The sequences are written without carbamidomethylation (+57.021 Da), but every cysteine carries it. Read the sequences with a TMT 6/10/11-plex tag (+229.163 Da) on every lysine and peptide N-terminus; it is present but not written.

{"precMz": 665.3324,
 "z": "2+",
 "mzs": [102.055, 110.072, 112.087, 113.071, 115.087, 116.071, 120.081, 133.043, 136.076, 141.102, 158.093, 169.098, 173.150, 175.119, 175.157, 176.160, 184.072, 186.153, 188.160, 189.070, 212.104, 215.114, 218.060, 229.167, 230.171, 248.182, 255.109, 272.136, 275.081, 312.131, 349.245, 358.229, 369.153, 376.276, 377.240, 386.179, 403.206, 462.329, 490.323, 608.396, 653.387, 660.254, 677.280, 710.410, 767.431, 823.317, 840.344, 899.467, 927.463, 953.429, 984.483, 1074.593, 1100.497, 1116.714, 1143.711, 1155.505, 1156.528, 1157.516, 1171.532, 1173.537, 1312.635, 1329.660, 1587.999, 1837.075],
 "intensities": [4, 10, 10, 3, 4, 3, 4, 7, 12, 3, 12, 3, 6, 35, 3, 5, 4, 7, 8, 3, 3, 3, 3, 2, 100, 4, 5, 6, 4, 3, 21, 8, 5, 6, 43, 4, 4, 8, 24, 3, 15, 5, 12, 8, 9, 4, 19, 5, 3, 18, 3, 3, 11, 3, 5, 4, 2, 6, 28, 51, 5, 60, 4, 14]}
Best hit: FIYGGCGGNR
Chance of being right: 99%
Modifications: only the fixed ones | Monoisotopic mass: 1328.6498 Da | Matched intensity: 65% | Cleavages seen: 8 of 9 | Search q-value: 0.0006 | Protein match: Amyloid beta precursor like protein 2 (APLP2, Q06481) | Protein positions: 338-347 | Order not shown by the fragments: G8-N9
Interpreted peaks: [(112.087, "Imm-R-NH3"), (120.081, "Imm-F"), (133.043, "Imm-C(cam)"), (136.076, "Imm-Y"), (158.093, "y1-NH3"), (175.119, "y1"), (230.171, "cleaved tag"), (272.136, "y2-NH3"), (275.081, "internal-GGC"), (349.245, "a1"), (377.240, "b1"), (386.179, "y4-NH3"), (403.206, "y4"), (462.329, "a2"), (490.323, "b2"), (653.387, "b3"), (660.254, "y7-NH3"), (677.280, "y7"), (710.410, "b4"), (767.431, "b5"), (823.317, "y8-NH3"), (840.344, "y8"), (899.467, "a6"), (927.463, "b6"), (953.429, "y9"), (984.483, "b7"), (1329.660, "p")]

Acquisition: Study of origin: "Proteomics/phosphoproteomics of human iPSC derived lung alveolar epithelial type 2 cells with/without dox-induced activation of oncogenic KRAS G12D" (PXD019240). The biological material was derived from Homo sapiens. Experimental condition: strain: iPSC line with NKX2-1 GFP and SFTPC tdTomato reporters; material: iPSC-derived alveolar epithelial type 2 cells; genotype: doxycycline-inducible KRAS G12D in AAVS1; extract: whole proteome; tmt mix: doxycycline vs vehicle. Digest: trypsin. The instrument in this experiment was Q Exactive HF-X. Multiply charged fragments may be listed at their singly charged m/z, since the data were charge-deconvoluted.